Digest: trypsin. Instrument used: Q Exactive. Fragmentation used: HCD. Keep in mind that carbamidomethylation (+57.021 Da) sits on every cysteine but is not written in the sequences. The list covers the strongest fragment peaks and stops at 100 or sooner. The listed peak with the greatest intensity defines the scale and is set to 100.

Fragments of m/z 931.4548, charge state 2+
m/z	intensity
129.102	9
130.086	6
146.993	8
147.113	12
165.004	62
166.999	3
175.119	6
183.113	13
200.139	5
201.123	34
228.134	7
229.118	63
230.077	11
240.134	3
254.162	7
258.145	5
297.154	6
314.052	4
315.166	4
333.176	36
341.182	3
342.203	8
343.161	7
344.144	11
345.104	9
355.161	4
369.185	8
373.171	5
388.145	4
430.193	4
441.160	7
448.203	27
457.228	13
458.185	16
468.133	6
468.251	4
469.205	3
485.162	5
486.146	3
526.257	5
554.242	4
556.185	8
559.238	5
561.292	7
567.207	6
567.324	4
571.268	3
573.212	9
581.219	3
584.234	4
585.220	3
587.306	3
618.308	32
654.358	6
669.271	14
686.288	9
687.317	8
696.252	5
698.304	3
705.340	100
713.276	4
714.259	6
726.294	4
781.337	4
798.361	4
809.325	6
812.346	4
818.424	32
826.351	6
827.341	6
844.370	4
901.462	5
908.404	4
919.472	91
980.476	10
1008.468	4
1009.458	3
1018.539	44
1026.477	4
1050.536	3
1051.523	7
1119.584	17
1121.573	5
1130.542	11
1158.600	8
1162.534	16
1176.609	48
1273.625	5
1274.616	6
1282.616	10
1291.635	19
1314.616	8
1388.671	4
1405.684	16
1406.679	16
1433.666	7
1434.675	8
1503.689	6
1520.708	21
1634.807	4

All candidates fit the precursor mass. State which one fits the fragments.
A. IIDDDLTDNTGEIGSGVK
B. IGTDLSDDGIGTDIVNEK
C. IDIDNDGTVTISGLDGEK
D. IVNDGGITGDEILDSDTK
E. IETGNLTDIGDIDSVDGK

IDIDNDGTVTISGLDGEK, listed as C. How many b and y ions match? 5 for A, 3 for B, 19 for C, 1 for D and 1 for E.

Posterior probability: 0.99
Explained peaks: y1-18 129.102, y1-17 130.086, y1 147.113, a2 201.123, b2 229.118, int(DN) 230.077, y2-18 258.145, y3-18 315.166, y3 333.176, b3 342.203, int(IDN) 343.161, int(DID) 344.144, int(DND) 345.104, int(DGTV) 373.171, int(NDGT) 388.145, y4-18 430.193, y4 448.203, b4 457.228, int(DIDN) 458.185, b5-17 554.242, y5 561.292, b5 571.268, y6 618.308, b6-17 669.271, y7 705.340, b7-17 726.294, y8 818.424, b8-18 826.351, b8-17 827.341, b8 844.370, y9-18 901.462, y9 919.472, y10 1018.539, b10-18 1026.477, y11 1119.584, y12-18 1158.600, y12 1176.609, y13-18 1273.625, y13-17 1274.616, y13 1291.635, y14 1405.684, y14+i 1406.679, y15-17 1503.689, y15 1520.708